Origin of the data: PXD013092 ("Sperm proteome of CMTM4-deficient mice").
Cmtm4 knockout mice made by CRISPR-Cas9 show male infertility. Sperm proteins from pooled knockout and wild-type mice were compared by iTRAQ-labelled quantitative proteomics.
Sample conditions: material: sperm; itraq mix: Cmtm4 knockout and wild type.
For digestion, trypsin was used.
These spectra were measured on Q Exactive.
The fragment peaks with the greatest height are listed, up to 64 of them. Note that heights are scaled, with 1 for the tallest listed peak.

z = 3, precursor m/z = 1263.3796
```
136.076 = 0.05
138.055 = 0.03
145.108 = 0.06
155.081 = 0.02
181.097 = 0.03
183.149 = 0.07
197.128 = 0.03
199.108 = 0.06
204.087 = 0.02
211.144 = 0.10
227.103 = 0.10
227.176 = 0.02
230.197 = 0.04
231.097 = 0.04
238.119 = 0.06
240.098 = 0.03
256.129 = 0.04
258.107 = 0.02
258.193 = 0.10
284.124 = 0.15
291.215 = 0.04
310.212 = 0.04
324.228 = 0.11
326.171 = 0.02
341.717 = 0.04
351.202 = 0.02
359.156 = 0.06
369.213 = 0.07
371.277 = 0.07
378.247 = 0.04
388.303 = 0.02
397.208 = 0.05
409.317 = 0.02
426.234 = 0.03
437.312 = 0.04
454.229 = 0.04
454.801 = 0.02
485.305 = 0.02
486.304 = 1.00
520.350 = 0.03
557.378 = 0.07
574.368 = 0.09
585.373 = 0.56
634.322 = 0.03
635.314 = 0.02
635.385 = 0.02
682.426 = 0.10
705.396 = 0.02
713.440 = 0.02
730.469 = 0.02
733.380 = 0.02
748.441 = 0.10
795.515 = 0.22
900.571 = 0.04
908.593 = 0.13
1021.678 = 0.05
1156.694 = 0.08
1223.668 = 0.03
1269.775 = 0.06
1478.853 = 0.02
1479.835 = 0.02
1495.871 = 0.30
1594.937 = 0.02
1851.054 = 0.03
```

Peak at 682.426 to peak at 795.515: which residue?
For a gap of 113.089, the match is leucine or isoleucine (L/I), with residue mass 113.084.

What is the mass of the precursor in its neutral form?
It is 3787.117 Da, since (m/z − 1.00728) × 3 gives that value.

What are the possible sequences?
(+144.10)-LLDVPILLTEQYPEGLGPTVPELGAQGIRPVSK(+144.10)
Certainty: firm, 99%
Other contenders: -

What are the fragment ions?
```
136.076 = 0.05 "imm. Y"
138.055 = 0.03 "?"
145.108 = 0.06 "whole tag"
155.081 = 0.02 "internal GP"
181.097 = 0.03 "internal PT-H2O"
183.149 = 0.07 "internal PI-CO"
197.128 = 0.03 "internal VP"
199.108 = 0.06 "internal PT"
204.087 = 0.02 "?"
211.144 = 0.10 "internal PI"
227.103 = 0.10 "internal PE"
227.176 = 0.02 "internal IL"
230.197 = 0.04 "a1+"
231.097 = 0.04 "internal TE"
238.119 = 0.06 "internal GPT-H2O"
240.098 = 0.03 "internal EQ-H2O"
256.129 = 0.04 "internal GPT"
258.107 = 0.02 "internal EQ"
258.193 = 0.10 "b1+"
284.124 = 0.15 "internal PEG"
291.215 = 0.04 "y1+"
310.212 = 0.04 "internal VPI"
324.228 = 0.11 "internal PIL"
326.171 = 0.02 "internal VPE"
341.717 = 0.04 "?"
351.202 = 0.02 "?"
359.156 = 0.06 "internal TEQ"
369.213 = 0.07 "internal LGPT"
371.277 = 0.07 "b2+"
378.247 = 0.04 "y2+"
388.303 = 0.02 "?"
397.208 = 0.05 "internal PEGL"
409.317 = 0.02 "?"
426.234 = 0.03 "?"
437.312 = 0.04 "internal PILL"
454.229 = 0.04 "internal PEGLG"
454.801 = 0.02 "?"
485.305 = 0.02 "?"
486.304 = 1.00 "b3+"
520.350 = 0.03 "?"
557.378 = 0.07 "a4+"
574.368 = 0.09 "y4+"
585.373 = 0.56 "b4+"
634.322 = 0.03 "?"
635.314 = 0.02 "?"
635.385 = 0.02 "y11++"
682.426 = 0.10 "b5+"
705.396 = 0.02 "?"
713.440 = 0.02 "y5-NH3+"
730.469 = 0.02 "y5+"
733.380 = 0.02 "?"
748.441 = 0.10 "y13++"
795.515 = 0.22 "b6+"
900.571 = 0.04 "y7+"
908.593 = 0.13 "b7+"
1021.678 = 0.05 "b8+"
1156.694 = 0.08 "y10+"
1223.668 = 0.03 "?"
1269.775 = 0.06 "y11+"
1478.853 = 0.02 "y13-NH3+"
1479.835 = 0.02 "?"
1495.871 = 0.30 "y13+"
1594.937 = 0.02 "y14+"
1851.054 = 0.03 "?"
```